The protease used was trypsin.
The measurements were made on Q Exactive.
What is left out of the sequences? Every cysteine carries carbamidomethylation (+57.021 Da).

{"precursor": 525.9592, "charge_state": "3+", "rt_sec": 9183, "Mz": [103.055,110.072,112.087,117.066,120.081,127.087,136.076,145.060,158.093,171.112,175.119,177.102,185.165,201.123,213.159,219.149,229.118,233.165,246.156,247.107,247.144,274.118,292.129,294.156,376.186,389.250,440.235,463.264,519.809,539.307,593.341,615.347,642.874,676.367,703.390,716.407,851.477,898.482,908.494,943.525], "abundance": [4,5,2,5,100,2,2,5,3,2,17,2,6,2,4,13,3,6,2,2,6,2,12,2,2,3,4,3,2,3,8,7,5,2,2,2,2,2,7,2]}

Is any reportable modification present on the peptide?
No, none to report.

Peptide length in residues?
It contains 14 residues.

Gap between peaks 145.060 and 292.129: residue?
They sit 147.069 apart, and that matches phenylalanine (F) (residue mass 147.068).

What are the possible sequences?
SGFVFIGPRPETIR
Probability: 99%

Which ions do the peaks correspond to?
y1 175.119, y3 389.250, y5 615.347, y8^2 463.264, y9^2 519.809, y10^2 593.341, y11^2 642.874, y12^2 716.407, b2 145.060, b3 292.129, y1-NH3 158.093, y7-NH3 851.477, y8-NH3 908.494, b3-H2O 274.118, a2 117.066, internal-IG 171.112, internal-FV-CO 219.149, internal-FV 247.144, imm(R-NH3) 112.087, imm(F) 120.081

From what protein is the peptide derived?
Biotin carboxylase (accC_2, A0ABR4RIE3), residues 98 to 111.